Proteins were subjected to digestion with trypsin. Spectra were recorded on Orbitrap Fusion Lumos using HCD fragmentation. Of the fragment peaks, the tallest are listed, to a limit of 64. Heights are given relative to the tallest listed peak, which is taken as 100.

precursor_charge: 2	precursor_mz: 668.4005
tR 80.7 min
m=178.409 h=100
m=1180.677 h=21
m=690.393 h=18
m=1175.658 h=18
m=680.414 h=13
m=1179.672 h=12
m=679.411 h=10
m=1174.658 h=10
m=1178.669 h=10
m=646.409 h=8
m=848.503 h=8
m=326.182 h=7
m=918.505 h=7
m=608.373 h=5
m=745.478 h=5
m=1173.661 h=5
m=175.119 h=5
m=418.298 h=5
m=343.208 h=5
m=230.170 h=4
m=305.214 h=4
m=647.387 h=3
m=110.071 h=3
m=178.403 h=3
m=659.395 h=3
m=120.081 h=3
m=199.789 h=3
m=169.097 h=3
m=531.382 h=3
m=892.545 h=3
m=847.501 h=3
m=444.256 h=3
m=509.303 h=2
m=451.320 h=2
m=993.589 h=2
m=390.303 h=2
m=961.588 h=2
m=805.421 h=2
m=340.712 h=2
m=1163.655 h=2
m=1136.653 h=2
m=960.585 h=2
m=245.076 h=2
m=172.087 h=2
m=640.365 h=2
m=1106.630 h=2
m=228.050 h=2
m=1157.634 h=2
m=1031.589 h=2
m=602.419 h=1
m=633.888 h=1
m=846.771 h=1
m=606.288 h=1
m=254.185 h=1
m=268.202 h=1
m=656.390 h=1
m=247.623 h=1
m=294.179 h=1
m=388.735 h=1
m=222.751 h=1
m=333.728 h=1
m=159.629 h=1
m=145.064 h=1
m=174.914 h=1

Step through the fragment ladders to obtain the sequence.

The precursor has m/z 668.4005 and charge 2+, which gives a neutral mass of 1334.786 Da.

y series, read from the C-terminus, starting from water plus a proton (19.018):
y1 175.119: +156.101 = R
y3 343.208: +168.089 = a gap, perhaps A + P
y4 444.256: +101.048 = T
y6 690.393: +246.137 = a gap, perhaps F + V
y7 805.421: +115.028 = D
y8 918.505: +113.084 = L/I
The last y ion falls 417.29 short of MH+, which corresponds to L/I with the terminal +304.21

b ladder, read from the N-terminal end, beginning with a proton (1.007):
b1 418.298: +417.291 = L/I with the terminal +304.21
b2 531.382: +113.084 = L/I
b3 646.409: +115.027 = D
b4 745.478: +99.069 = V
b5 892.545: +147.067 = F
b6 993.589: +101.044 = T
Whole peptide (MH+, less water) minus the last b ion: 324.19 = a gap (residues unknown)

That gives [TMTpro]-LLDVFT[168.089 Da]R; these steps do not settle the rest. Leu and Ile weigh the same, so both are written L.

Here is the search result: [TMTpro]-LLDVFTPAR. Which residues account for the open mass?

168.089 Da is PA, whose residues add up to 168.090.
The peptide's calculated mass is 1334.788 Da.

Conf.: 0.99
Explained peaks:
m/z 175.119: y1
m/z 343.208: y3
m/z 444.256: y4
m/z 690.393: y6
m/z 805.421: y7
m/z 918.505: y8
m/z 418.298: b1
m/z 531.382: b2
m/z 646.409: b3
m/z 745.478: b4
m/z 892.545: b5
m/z 993.589: b6
m/z 326.182: y3-NH3
m/z 390.303: a1
m/z 659.395: parent-H2O^2+
m/z 120.081: imm(F)
m/z 305.214: cleaved tag